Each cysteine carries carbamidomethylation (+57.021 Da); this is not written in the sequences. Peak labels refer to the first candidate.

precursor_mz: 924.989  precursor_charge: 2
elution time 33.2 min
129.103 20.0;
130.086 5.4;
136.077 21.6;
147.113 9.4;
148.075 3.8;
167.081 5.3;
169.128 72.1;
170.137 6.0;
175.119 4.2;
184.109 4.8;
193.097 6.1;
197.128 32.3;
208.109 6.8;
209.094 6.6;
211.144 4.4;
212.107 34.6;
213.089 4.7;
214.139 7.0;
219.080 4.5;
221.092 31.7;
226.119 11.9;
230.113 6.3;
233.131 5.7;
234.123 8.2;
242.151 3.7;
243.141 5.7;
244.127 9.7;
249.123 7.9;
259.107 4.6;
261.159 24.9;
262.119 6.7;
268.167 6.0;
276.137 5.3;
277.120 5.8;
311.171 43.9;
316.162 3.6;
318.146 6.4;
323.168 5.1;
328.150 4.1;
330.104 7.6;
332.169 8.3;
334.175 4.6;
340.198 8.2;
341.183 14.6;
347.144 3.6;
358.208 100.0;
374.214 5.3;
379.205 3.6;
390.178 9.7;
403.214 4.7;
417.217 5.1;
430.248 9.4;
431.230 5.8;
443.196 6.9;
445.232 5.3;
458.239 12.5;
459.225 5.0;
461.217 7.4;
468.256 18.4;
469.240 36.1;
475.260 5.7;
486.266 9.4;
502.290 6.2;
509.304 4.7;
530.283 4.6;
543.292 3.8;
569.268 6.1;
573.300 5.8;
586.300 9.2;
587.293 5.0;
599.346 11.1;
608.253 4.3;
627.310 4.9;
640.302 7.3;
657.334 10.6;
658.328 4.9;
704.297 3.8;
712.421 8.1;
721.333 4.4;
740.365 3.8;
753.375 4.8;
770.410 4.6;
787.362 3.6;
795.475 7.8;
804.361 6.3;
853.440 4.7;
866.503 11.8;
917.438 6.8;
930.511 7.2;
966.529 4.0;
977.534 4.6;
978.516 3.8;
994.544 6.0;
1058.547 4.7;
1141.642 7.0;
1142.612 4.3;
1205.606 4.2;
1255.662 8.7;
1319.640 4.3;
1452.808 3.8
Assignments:
358.208 y3+
311.171 int. PVN
469.240 y4-NH3+
221.092 b2+
261.159 y2+
136.077 imm. Y
129.103 y1-H2O+
468.256 y4-H2O+
341.183 y3-NH3+
458.239 int. PVNF
866.503 y8-CH4SO+
599.346 y5+
657.334 int. PVNFQA
244.127 y2-NH3+
390.178 int. NFQ
147.113 y1+
486.266 y4+
586.300 int. PVNFQ
340.198 y3-H2O+
712.421 y6+
795.475 y7-CH4SO+
461.217 int. NFQA
930.511 y8+
1141.642 y10-CH4SO+
193.097 a2+
268.167 int. GLP
431.230 b4+
130.086 y1-NH3+
627.310 b6-NH3+
1058.547 y9+
334.175 b3+
316.162 b3-H2O+
Putative peptide: YGLPVNFQAM[+15.9949]LLQPNK
How sure: secure
Mods: oxidation on M10; Formula: C85H133N21O23S; Backbone bonds with an ion: 11 of 15; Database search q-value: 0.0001; Protein: V-type proton ATPase subunit C 1 (Atp6v1c1, Q9Z1G3); Species: Mus musculus; Neutral mass: 1847.963 Da; Order not fixed by the main ion series: Y1-G2, V5-F7, A9-M10

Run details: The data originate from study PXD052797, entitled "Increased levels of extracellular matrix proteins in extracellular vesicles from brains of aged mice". The sample was taken from Mus musculus. Sample conditions: strain: C57BL/6J; material: brain extracellular vesicles. The peptides result from digestion with trypsin. MS/MS acquired on Q Exactive HF.